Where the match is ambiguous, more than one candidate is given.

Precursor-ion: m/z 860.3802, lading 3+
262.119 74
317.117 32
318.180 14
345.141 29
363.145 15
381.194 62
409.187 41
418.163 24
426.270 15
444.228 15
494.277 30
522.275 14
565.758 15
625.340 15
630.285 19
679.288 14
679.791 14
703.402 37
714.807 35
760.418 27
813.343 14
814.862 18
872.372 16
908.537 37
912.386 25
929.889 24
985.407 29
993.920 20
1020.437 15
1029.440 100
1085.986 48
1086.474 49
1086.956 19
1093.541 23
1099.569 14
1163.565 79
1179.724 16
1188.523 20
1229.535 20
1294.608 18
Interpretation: GFGFIAQDDGGADVFC[Carbamidomethyl]HHTAIQTD
Assignment confidence: highly likely, 90%
Molecular formula: C112H159N31O38S
Theoretical neutral mass: 2578.1183 Da
Error: +0.2 ppm
Share of listed intensity explained: 50%
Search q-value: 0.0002
Observed mass: 2578.119 Da
Residues the ladder does not order: G1-G3, G10-V14, F15-I21, Q22-D24
Assigned peaks: b3 262.119, int GFI 318.180, y3-H2O 345.141, y3 363.145, a4 381.194, b4 409.187, a5 494.277, b5 522.275, y15++ 814.862, y16++ 872.372, y17++ 929.889, y18-NH3++ 985.407, y18++ 993.920, y19-H2O++ 1020.437, y19++ 1029.440, y20++ 1085.986, y10 1229.535

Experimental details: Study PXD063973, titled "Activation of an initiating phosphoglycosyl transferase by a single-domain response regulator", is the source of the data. The sample was taken from Myxococcus xanthus DK 1622. Proteins were digested with trypsin. The instrument was Orbitrap Exploris 480, and the fragmentation method was HCD.